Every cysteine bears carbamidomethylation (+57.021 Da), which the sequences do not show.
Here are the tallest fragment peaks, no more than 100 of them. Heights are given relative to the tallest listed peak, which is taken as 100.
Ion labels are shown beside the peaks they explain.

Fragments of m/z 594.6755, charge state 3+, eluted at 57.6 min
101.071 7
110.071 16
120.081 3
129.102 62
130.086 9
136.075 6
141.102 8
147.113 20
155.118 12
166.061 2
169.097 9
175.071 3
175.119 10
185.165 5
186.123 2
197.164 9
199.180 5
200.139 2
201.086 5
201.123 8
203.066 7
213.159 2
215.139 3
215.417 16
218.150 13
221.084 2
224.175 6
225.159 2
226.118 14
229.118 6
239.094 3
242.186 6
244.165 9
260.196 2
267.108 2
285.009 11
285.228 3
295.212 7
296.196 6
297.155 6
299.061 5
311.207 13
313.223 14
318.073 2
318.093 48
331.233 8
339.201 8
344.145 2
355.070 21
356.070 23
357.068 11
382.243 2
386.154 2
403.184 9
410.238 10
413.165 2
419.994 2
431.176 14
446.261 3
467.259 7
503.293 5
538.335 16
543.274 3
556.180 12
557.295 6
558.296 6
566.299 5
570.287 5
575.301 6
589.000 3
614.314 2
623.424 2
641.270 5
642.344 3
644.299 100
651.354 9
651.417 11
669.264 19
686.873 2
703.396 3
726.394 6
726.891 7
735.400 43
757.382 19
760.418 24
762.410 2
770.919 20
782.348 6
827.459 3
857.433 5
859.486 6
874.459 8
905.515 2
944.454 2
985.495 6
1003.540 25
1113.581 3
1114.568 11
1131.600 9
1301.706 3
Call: no reliable match

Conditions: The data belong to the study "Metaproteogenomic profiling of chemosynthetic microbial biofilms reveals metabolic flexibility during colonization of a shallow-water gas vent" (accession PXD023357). Sample conditions: organism: microbial mat metagenome (Epsilon- and Gammaproteobacteria); material: filamentous microbial biofilm; setting: shallow-water marine gas vent, about 3 m depth; extract: total protein, Laemmli buffer and urea, in-gel trypsin digest; method: label-free nanoLC-MS/MS, C18, Q Exactive HF, data-dependent acquisition. Peptides were produced with trypsin as the protease.